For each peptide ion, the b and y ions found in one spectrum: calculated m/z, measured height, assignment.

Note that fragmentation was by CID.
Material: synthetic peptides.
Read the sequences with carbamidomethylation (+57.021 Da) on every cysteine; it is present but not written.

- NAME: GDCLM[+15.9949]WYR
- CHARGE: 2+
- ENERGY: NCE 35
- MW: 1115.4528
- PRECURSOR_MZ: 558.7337
pic 173.056 / 11 (b2) | pic 175.119 / 132 (y1) | pic 333.086 / 218 (b3) | pic 336.152 / 2 (y4 2+) | pic 338.182 / 430 (y2) | pic 392.694 / 2 (y5 2+)
pic 446.170 / 127 (b4) | pic 472.710 / 999 (y6 2+) | pic 524.262 / 727 (y3) | pic 530.223 / 70 (y7 2+) | pic 593.206 / 376 (b5) | pic 671.297 / 665 (y4)
pic 779.285 / 253 (b6) | pic 784.381 / 344 (y5) | pic 942.348 / 329 (b7) | pic 944.412 / 84 (y6)
$$$$

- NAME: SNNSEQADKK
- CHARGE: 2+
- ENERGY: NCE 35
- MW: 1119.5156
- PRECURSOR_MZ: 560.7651
pic 202.082 / 155 (b2) | pic 275.208 / 999 (y2) | pic 390.235 / 176 (y3) | pic 403.157 / 278 (b4) | pic 403.206 / 278 (y7 2+) | pic 461.272 / 149 (y4)
pic 517.249 / 385 (y9 2+) | pic 532.200 / 215 (b5) | pic 589.330 / 255 (y5) | pic 660.258 / 233 (b6) | pic 718.373 / 194 (y6) | pic 731.295 / 195 (b7)
pic 805.405 / 871 (y7) | pic 846.322 / 911 (b8) | pic 919.448 / 566 (y8) | pic 974.417 / 81 (b9)
$$$$

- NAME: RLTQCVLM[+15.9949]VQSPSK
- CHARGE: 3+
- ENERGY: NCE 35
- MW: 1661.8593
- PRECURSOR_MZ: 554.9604
pic 166.102 / 3 (y3 2+) | pic 186.124 / 8 (b3 2+) | pic 234.145 / 36 (y2) | pic 250.153 / 16 (b4 2+) | pic 270.192 / 40 (b2) | pic 273.648 / 19 (y5 2+)
pic 323.182 / 75 (y6 2+) | pic 330.168 / 133 (b5 2+) | pic 331.198 / 197 (y3) | pic 371.240 / 81 (b3) | pic 379.703 / 419 (b6 2+) | pic 396.700 / 195 (y7 2+)
pic 418.230 / 675 (y4) | pic 436.245 / 545 (b7 2+) | pic 453.242 / 451 (y8 2+) | pic 499.299 / 111 (b4) | pic 502.776 / 104 (y9 2+) | pic 509.762 / 645 (b8 2+)
pic 546.288 / 999 (y5) | pic 559.296 / 125 (b9 2+) | pic 582.791 / 69 (y10 2+) | pic 623.326 / 642 (b10 2+) | pic 645.357 / 506 (y6) | pic 659.329 / 275 (b5)
pic 666.842 / 413 (b11 2+) | pic 697.344 / 42 (y12 2+) | pic 715.368 / 40 (b12 2+) | pic 753.886 / 31 (y13 2+) | pic 758.398 / 677 (b6) | pic 792.392 / 741 (y7)
pic 871.482 / 146 (b7) | pic 905.476 / 483 (y8) | pic 1004.544 / 23 (y9) | pic 1018.517 / 93 (b8) | pic 1117.586 / 14 (b9) | pic 1164.575 / 2 (y10)
pic 1245.644 / 1 (b10) | pic 1332.676 / 1 (b11)
$$$$

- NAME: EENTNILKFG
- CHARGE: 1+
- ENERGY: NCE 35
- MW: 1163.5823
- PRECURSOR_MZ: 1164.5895
pic 351.203 / 14 (y3) | pic 373.135 / 8 (b3) | pic 464.287 / 92 (y4) | pic 474.183 / 10 (b4) | pic 577.371 / 33 (y5) | pic 588.226 / 30 (b5)
pic 691.414 / 23 (y6) | pic 701.310 / 240 (b6) | pic 792.461 / 33 (y7) | pic 814.394 / 244 (b7) | pic 906.504 / 135 (y8) | pic 942.489 / 91 (b8)
pic 1035.547 / 86 (y9) | pic 1089.557 / 999 (b9)
$$$$

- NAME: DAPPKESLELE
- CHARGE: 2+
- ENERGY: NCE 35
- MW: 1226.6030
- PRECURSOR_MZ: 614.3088
pic 187.071 / 4 (b2) | pic 255.140 / 1 (b5 2+) | pic 261.145 / 42 (y2) | pic 284.124 / 5 (b3) | pic 363.177 / 1 (b7 2+) | pic 381.177 / 1 (b4)
pic 390.187 / 6 (y3) | pic 419.719 / 1 (b8 2+) | pic 424.224 / 1 (y7 2+) | pic 472.750 / 1 (y8 2+) | pic 484.240 / 25 (b9 2+) | pic 503.271 / 5 (y4)
pic 509.272 / 4 (b5) | pic 521.277 / 999 (y9 2+) | pic 540.782 / 91 (b10 2+) | pic 556.795 / 12 (y10 2+) | pic 590.303 / 6 (y5) | pic 638.314 / 3 (b6)
pic 719.346 / 2 (y6) | pic 725.346 / 6 (b7) | pic 838.430 / 20 (b8) | pic 847.441 / 3 (y7) | pic 944.494 / 32 (y8) | pic 967.473 / 124 (b9)
pic 1041.546 / 25 (y9) | pic 1080.557 / 52 (b10)
$$$$

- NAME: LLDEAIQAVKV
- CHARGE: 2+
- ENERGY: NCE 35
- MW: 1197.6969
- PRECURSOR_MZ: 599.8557
pic 227.175 / 49 (b2) | pic 246.181 / 421 (y2) | pic 329.218 / 1 (y6 2+) | pic 342.202 / 27 (b3) | pic 345.250 / 35 (y3) | pic 416.287 / 76 (y4)
pic 429.258 / 14 (y8 2+) | pic 471.245 / 25 (b4) | pic 541.316 / 109 (b10 2+) | pic 542.282 / 125 (b5) | pic 543.314 / 22 (y10 2+) | pic 544.345 / 101 (y5)
pic 655.366 / 144 (b6) | pic 657.429 / 71 (y6) | pic 728.466 / 53 (y7) | pic 783.425 / 80 (b7) | pic 854.462 / 68 (b8) | pic 857.509 / 35 (y8)
pic 953.530 / 999 (b9) | pic 972.536 / 212 (y9) | pic 1081.625 / 23 (b10) | pic 1085.620 / 8 (y10)
$$$$

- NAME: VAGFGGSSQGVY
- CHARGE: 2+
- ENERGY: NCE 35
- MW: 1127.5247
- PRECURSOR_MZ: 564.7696
pic 171.113 / 2 (b2) | pic 182.081 / 408 (y1) | pic 228.134 / 23 (b3) | pic 281.150 / 82 (y2) | pic 338.171 / 29 (y3) | pic 375.203 / 28 (b4)
pic 432.224 / 20 (b5) | pic 466.230 / 60 (y4) | pic 489.246 / 42 (b6) | pic 553.262 / 48 (y5) | pic 576.278 / 16 (b7) | pic 640.294 / 27 (y6)
pic 663.310 / 14 (b8) | pic 697.315 / 24 (y7) | pic 754.337 / 60 (y8) | pic 791.368 / 61 (b9) | pic 848.390 / 156 (b10) | pic 901.405 / 58 (y9)
pic 947.458 / 999 (b11) | pic 958.427 / 6 (y10) | pic 1029.464 / 1 (y11)
$$$$

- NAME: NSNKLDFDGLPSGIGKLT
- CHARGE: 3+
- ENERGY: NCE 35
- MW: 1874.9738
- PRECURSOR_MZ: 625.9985
pic 202.082 / 5 (b2) | pic 209.637 / 1 (y4 2+) | pic 233.150 / 28 (y2) | pic 279.156 / 1 (b5 2+) | pic 316.125 / 3 (b3) | pic 338.205 / 3 (y7 2+)
pic 361.245 / 16 (y3) | pic 386.732 / 805 (y8 2+) | pic 410.203 / 5 (b7 2+) | pic 418.266 / 125 (y4) | pic 443.274 / 16 (y9 2+) | pic 444.220 / 22 (b4)
pic 467.717 / 23 (b8 2+) | pic 471.785 / 21 (y10 2+) | pic 496.228 / 101 (b9 2+) | pic 529.298 / 6 (y11 2+) | pic 531.350 / 43 (y5) | pic 552.770 / 520 (b10 2+)
pic 557.304 / 24 (b5) | pic 588.372 / 123 (y6) | pic 601.296 / 52 (b11 2+) | pic 602.832 / 26 (y12 2+) | pic 644.812 / 88 (b12 2+) | pic 660.346 / 7 (y13 2+)
pic 672.331 / 22 (b6) | pic 673.323 / 27 (b13 2+) | pic 675.404 / 62 (y7) | pic 729.865 / 264 (b14 2+) | pic 758.376 / 60 (b15 2+) | pic 772.456 / 649 (y8)
pic 780.935 / 7 (y15 2+) | pic 819.400 / 10 (b7) | pic 822.423 / 517 (b16 2+) | pic 837.957 / 13 (y16 2+) | pic 878.965 / 999 (b17 2+) | pic 881.473 / 26 (y17 2+)
pic 885.540 / 6 (y9) | pic 934.427 / 26 (b8) | pic 942.562 / 7 (y10) | pic 991.448 / 153 (b9) | pic 1057.589 / 3 (y11) | pic 1104.532 / 445 (b10)
pic 1201.585 / 1 (b11) | pic 1345.638 / 1 (b13) | pic 1458.722 / 1 (b14)
$$$$

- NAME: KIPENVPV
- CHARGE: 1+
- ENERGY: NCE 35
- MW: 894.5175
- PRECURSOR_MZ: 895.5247
pic 314.207 / 2 (y3) | pic 339.239 / 6 (b3) | pic 428.250 / 6 (y4) | pic 468.282 / 33 (b4) | pic 557.293 / 7 (y5) | pic 582.325 / 32 (b5)
pic 654.346 / 688 (y6) | pic 681.393 / 999 (b6) | pic 767.430 / 92 (y7) | pic 778.446 / 116 (b7)
$$$$

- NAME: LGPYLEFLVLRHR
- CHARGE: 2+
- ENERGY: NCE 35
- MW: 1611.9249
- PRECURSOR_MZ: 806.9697
pic 268.166 / 23 (b3) | pic 312.178 / 329 (y2) | pic 397.261 / 39 (y6 2+) | pic 431.229 / 115 (b4) | pic 468.279 / 77 (y3) | pic 470.796 / 463 (y7 2+)
pic 535.317 / 77 (y8 2+) | pic 544.313 / 135 (b5) | pic 581.363 / 145 (y4) | pic 591.859 / 58 (y9 2+) | pic 651.384 / 74 (b11 2+) | pic 673.356 / 698 (b6)
pic 680.431 / 148 (y5) | pic 721.917 / 290 (y11 2+) | pic 750.428 / 393 (y12 2+) | pic 793.516 / 199 (y6) | pic 820.424 / 81 (b7) | pic 933.508 / 144 (b8)
pic 940.584 / 487 (y7) | pic 1032.576 / 165 (b9) | pic 1069.626 / 212 (y8) | pic 1145.661 / 101 (b10) | pic 1182.711 / 70 (y9) | pic 1301.762 / 482 (b11)
pic 1345.774 / 13 (y10) | pic 1438.821 / 999 (b12) | pic 1442.827 / 16 (y11)
$$$$